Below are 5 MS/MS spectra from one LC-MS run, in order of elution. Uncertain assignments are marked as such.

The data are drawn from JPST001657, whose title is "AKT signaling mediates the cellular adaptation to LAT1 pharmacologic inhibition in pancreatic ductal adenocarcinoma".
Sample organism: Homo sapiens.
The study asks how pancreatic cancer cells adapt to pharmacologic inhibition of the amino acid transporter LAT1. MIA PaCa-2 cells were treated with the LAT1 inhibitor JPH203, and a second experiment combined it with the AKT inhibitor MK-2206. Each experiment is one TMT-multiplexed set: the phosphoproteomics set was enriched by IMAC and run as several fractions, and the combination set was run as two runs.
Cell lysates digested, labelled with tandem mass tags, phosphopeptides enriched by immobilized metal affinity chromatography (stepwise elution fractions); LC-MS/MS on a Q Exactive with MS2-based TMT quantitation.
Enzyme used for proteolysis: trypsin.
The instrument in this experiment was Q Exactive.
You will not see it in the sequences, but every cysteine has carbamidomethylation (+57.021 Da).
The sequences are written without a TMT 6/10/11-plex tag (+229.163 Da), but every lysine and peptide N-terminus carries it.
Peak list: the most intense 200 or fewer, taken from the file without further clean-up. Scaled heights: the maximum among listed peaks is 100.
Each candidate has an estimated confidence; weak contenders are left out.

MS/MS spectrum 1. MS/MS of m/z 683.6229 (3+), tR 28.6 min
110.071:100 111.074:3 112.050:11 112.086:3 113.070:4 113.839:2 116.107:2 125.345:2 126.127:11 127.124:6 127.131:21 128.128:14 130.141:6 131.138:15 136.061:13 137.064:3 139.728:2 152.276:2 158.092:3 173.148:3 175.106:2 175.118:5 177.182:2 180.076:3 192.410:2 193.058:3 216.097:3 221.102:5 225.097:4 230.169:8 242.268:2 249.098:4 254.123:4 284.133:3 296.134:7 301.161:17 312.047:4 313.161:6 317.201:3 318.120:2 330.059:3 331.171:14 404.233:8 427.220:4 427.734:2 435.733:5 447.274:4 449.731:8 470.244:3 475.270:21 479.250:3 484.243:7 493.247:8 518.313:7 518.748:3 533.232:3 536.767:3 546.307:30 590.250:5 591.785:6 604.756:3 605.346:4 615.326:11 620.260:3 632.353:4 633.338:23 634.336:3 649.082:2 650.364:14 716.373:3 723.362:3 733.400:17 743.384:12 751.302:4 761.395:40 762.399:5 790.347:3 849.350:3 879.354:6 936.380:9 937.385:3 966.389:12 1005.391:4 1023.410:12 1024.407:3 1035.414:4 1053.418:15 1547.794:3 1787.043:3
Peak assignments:
175.118: y(1) +R
317.201: b(1) +S
404.233: b(2) +S
475.270: b(3) +A
546.307: b(4) +A
633.338: b(5) +S
761.395: b(6) +Q
449.731: b(7)^2 +H
493.247: b(8)^2 +S
536.767: b(9)^2 +S
158.092: y(1)-NH3
331.171: y(3)-H3PO4
533.232: y(5)-H3PO4
620.260: y(6)-H3PO4
751.302: y(7)-H3PO4
879.354: y(8)-H3PO4
966.389: y(9)-H3PO4
1053.418: y(10)-H3PO4
615.326: b(5)-H2O
743.384: b(6)-H2O
484.243: b(8)-H2O^2
591.785: b(10)-H2O^2
447.274: a(3)
518.313: a(4)
605.346: a(5)
733.400: a(6)
216.097: int(SQ)
225.097: int(HS)
110.071: imm H
112.086: imm R-NH3
230.169: tag ion
126.127: tag reporter
127.124: tag reporter
127.131: tag reporter
128.128: tag reporter
130.141: tag reporter
131.138: tag reporter
111.074: imm H M+1
634.336: b(5) M+1
762.399: b(6) M+1
Sequence: SSAASQHSSQMSSDSS(+79.97)R [0.55] or SSAASQHSSQMSSDS(+79.97)SR [0.40]

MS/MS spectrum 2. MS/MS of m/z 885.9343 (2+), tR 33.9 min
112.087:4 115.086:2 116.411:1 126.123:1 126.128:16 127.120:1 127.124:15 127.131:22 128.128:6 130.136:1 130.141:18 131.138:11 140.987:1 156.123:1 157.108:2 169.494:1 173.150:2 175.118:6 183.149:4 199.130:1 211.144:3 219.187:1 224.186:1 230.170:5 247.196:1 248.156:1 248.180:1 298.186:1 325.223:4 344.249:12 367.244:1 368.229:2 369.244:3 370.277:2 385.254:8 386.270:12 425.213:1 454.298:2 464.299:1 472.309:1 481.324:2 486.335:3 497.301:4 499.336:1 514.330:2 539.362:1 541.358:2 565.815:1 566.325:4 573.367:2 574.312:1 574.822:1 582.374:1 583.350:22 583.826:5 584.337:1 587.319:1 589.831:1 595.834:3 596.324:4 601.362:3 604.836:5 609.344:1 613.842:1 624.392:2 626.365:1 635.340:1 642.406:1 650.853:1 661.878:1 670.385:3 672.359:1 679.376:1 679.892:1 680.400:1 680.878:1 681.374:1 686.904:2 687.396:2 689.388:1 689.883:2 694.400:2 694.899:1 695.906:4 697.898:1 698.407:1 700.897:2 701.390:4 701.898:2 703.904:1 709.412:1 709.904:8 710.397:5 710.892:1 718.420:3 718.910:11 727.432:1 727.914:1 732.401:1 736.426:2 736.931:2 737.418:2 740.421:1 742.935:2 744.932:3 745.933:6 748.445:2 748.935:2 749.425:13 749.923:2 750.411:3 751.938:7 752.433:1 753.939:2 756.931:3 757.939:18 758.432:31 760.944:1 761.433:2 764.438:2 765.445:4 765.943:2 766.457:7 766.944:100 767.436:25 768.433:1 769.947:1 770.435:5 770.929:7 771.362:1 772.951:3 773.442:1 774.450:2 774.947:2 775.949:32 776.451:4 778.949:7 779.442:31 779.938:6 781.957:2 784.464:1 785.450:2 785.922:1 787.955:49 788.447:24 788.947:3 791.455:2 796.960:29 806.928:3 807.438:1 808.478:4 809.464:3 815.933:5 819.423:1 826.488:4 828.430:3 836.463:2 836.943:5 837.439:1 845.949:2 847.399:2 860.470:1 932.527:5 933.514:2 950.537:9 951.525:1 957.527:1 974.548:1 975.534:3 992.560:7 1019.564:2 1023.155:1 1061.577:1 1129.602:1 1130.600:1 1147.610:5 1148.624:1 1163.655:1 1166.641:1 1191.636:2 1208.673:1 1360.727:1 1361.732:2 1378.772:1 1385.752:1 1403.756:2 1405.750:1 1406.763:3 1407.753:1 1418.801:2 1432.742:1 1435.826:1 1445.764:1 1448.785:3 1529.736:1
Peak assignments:
175.118: y(1) +R
385.254: y(3) +PI
541.358: y(4) +R
642.406: y(5) +T
826.488: y(7) +PS
386.270: b(1) +R
514.330: b(2) +Q
157.108: y(1)-H2O
367.244: y(3)-H2O
368.229: y(3)-NH3
624.392: y(5)-H2O
808.478: y(7)-H2O
809.464: y(7)-NH3
992.560: y(9)-H3PO4
497.301: b(2)-NH3
583.350: b(3)-H3PO4
680.400: b(4)-H3PO4
847.399: b(5)-H3PO4
486.335: a(2)
836.943: p-H3PO4^2
112.087: imm R-NH3
230.170: tag ion
126.123: tag reporter
126.128: tag reporter
127.120: tag reporter
127.124: tag reporter
127.131: tag reporter
128.128: tag reporter
130.136: tag reporter
130.141: tag reporter
131.138: tag reporter
837.439: p-H3PO4^2 M+1
Sequence: RQS(+79.97)PS(+79.97)PSTRPIR [0.75] or RQSPS(+79.97)PST(+79.97)RPIR [0.05] or anything else [0.20]

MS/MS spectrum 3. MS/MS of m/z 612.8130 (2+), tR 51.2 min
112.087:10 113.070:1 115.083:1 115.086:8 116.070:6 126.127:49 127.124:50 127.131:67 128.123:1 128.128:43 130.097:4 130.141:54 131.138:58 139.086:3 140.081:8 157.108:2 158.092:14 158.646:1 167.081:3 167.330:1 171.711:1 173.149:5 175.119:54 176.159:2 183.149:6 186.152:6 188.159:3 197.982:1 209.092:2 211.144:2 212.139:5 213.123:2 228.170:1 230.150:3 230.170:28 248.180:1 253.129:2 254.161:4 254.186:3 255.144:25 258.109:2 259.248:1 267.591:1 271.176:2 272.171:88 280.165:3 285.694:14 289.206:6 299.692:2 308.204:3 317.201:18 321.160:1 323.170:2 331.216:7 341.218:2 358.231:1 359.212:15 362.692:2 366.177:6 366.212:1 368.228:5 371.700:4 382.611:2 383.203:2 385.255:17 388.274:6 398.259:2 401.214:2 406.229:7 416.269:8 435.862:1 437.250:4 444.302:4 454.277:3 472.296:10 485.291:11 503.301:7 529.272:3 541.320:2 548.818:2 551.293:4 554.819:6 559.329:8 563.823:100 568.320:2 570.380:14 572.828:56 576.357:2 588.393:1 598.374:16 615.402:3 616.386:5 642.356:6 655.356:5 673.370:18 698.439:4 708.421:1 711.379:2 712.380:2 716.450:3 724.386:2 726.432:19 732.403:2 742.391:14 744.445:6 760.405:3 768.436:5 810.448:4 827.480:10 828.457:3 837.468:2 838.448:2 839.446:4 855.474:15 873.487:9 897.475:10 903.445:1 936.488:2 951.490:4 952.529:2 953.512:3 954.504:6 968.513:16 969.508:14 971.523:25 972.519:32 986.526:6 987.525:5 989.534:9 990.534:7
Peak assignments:
175.119: y(1) +R
272.171: y(2) +P
401.214: y(3) +E
529.272: y(4) +Q
642.356: y(5) +L
317.201: b(1) +S
416.269: b(2) +V
157.108: y(1)-H2O
158.092: y(1)-NH3
254.161: y(2)-H2O
255.144: y(2)-NH3
383.203: y(3)-H2O
711.379: y(6)-H3PO4
810.448: y(7)-H3PO4
398.259: b(2)-H2O
485.291: b(3)-H3PO4
598.374: b(4)-H3PO4
726.432: b(5)-H3PO4
855.474: b(6)-H3PO4
952.529: b(7)-H3PO4
289.206: a(1)
388.274: a(2)
563.823: p-H3PO4^2
258.109: int(QE)
112.087: imm R-NH3
230.170: tag ion
126.127: tag reporter
127.124: tag reporter
127.131: tag reporter
128.123: tag reporter
128.128: tag reporter
130.141: tag reporter
131.138: tag reporter
712.380: y(6)-H3PO4 M+1
Sequence: SVS(+79.97)LQEPR [0.99]

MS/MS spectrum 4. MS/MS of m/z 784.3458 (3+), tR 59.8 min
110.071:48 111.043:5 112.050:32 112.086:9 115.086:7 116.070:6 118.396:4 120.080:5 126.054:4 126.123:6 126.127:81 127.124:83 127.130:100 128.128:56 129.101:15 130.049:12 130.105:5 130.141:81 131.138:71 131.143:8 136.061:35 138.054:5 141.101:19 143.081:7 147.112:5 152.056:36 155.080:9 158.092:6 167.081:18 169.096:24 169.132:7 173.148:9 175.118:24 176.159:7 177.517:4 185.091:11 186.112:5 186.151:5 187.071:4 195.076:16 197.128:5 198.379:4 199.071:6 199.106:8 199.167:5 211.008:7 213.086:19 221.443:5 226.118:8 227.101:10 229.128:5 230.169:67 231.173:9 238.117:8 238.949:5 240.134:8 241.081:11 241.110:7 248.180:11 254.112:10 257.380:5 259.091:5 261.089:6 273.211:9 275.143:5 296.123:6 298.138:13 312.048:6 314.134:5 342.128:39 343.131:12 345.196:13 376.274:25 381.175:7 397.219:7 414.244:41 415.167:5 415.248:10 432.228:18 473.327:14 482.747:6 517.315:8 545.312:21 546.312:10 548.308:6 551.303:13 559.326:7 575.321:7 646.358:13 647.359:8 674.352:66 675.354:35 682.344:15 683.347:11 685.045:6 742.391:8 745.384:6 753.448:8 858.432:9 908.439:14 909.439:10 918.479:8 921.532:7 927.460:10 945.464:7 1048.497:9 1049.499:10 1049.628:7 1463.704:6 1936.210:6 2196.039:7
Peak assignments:
175.118: y(1) +R
414.244: y(4) +PAA
551.303: y(5) +H
682.344: y(6) +M
908.439: y(8) +PE
345.196: b(1) +D
432.228: b(2) +S
545.312: b(3) +L
674.352: b(4) +E
858.432: b(6) +PS
945.464: b(7) +S
158.092: y(1)-NH3
229.128: y(2)-NH3
397.219: y(4)-NH3
1048.497: y(10)-H3PO4
927.460: b(7)-H2O
517.315: a(3)
646.358: a(4)
240.134: int(PAA)
296.123: int(EPS-H2O)
314.134: int(EPS)
110.071: imm H
112.086: imm R-NH3
230.169: tag ion
126.123: tag reporter
126.127: tag reporter
127.124: tag reporter
127.130: tag reporter
128.128: tag reporter
130.141: tag reporter
131.138: tag reporter
131.143: tag reporter
231.173: tag ion M+1
415.248: y(4) M+1
546.312: b(3) M+1
647.359: a(4) M+1
675.354: b(4) M+1
683.347: y(6) M+1
909.439: y(8) M+1
1049.499: y(10)-H3PO4 M+1
Sequence: DSLEPSSMEAS(+79.97)PEMHPAAR [0.99]

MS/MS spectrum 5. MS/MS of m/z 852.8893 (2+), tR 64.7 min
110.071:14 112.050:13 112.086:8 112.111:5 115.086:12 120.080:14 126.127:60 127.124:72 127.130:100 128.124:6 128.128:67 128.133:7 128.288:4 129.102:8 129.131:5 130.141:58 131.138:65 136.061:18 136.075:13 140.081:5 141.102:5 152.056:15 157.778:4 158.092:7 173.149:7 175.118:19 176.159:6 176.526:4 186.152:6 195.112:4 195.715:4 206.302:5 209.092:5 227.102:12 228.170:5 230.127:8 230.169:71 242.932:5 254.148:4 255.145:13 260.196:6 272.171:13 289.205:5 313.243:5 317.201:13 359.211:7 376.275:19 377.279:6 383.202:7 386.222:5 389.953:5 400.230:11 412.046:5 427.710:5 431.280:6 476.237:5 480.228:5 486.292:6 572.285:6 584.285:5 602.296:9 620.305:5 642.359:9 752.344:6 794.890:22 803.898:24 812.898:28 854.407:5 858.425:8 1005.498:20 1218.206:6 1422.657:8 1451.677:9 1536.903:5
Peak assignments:
175.118: y(1) +R
272.171: y(2) +P
400.230: y(3) +Q
642.359: y(5) +LE
858.425: y(7) +SE
1005.498: y(8) +F
317.201: b(1) +S
158.092: y(1)-NH3
255.145: y(2)-NH3
383.202: y(3)-NH3
386.222: b(2)-H3PO4
602.296: b(4)-H3PO4
289.205: a(1)
803.898: p-H3PO4^2
112.086: imm R-NH3
120.080: imm F
230.169: tag ion
126.127: tag reporter
127.124: tag reporter
127.130: tag reporter
128.124: tag reporter
128.128: tag reporter
128.133: tag reporter
129.131: tag reporter
130.141: tag reporter
131.138: tag reporter
Sequence: SS(+79.97)TDFSELEQPR [0.70] or SST(+79.97)DFSELEQPR [0.25]